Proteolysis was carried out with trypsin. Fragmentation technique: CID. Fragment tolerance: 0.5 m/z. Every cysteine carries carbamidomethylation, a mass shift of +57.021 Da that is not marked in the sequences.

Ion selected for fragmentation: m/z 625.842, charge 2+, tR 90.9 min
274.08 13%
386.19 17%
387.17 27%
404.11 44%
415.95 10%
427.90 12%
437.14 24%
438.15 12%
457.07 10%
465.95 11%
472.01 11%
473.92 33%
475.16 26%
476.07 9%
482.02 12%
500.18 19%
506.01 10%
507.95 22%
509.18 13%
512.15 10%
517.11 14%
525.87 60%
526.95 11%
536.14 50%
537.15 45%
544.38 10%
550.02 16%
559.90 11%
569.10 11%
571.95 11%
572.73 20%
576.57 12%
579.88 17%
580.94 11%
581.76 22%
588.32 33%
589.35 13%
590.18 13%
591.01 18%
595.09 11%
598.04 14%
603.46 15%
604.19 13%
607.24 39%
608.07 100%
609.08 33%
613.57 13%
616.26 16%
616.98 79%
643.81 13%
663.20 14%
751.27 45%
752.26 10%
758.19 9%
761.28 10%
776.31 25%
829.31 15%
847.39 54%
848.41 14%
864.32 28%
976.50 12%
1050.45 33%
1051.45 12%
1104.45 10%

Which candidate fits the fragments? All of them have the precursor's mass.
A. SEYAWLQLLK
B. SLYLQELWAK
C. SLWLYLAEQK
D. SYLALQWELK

Best fit: C
Ion types: b and y; matched: 1 for A, 6 for B, 14 for C and 1 for D.

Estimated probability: 99%
Fragment assignments: 387.17 -> b3; 404.11 -> y3; 475.16 -> y4; 476.07 -> y4+i; 500.18 -> b4; 525.87 -> y8^2; 588.32 -> y5; 589.35 -> y5+i; 616.98 -> parent-H2O^2; 663.20 -> b5; 751.27 -> y6; 752.26 -> y6+i; 776.31 -> b6; 829.31 -> b7-H2O; 847.39 -> b7; 848.41 -> b7+i; 864.32 -> y7; 976.50 -> b8; 1050.45 -> y8; 1051.45 -> y8+i; 1104.45 -> b9